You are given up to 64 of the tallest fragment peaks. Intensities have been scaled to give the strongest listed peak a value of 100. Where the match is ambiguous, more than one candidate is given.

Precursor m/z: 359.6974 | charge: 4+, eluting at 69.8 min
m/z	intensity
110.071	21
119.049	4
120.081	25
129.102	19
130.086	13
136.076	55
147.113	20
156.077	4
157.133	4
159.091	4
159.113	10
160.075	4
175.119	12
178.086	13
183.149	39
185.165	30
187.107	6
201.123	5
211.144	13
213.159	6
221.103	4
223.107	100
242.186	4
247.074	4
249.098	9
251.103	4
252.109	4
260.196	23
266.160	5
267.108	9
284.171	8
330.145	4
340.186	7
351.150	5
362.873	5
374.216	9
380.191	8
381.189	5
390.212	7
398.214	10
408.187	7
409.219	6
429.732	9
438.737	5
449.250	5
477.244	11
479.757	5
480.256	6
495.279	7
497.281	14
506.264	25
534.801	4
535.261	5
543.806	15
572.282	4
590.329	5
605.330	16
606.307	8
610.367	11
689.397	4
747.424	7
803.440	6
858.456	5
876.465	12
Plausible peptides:
#1 VSYPIEHIVNHK (high, 99%)
Elemental formula: C66H102N18O18 | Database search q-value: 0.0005 | Precursor neutral mass: 1434.760 Da
Matched peaks: 110.071 imm. H, 129.102 y1-H2O, 130.086 y1-NH3, 136.076 imm. Y, 147.113 y1, 159.113 a2, 187.107 b2, 266.160 y2-H2O, 284.171 y2, 340.186 int PIE, 362.873 y9+++, 374.216 y6++, 380.191 int IEH, 381.189 y3-NH3, 398.214 y3, 429.732 y7-H2O++, 438.737 y7++, 477.244 int PIEH, 480.256 y4-NH3, 495.279 y8++, 497.281 y4, 534.801 y9-H2O++, 543.806 y9++, 590.329 int PIEHI, 610.367 y5, 689.397 int PIEHIV, 747.424 y6, 858.456 y7-H2O, 876.465 y7

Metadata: Metaproteogenomic study of filamentous chemosynthetic microbial biofilms at a shallow-water CO2/H2S gas vent, comparing a young biofilm (grown 4 days on glass slides) with an established filament community on rocks. One sample of each stage was analysed by label-free metaproteomics, with metagenomes used for protein identification. Sample details: organism: microbial mat metagenome (Epsilon- and Gammaproteobacteria); material: filamentous microbial biofilm; setting: shallow-water marine gas vent, about 3 m depth; extract: total protein, Laemmli buffer and urea, in-gel trypsin digest; method: label-free nanoLC-MS/MS, C18, Q Exactive HF, data-dependent acquisition. Cleaved with trypsin.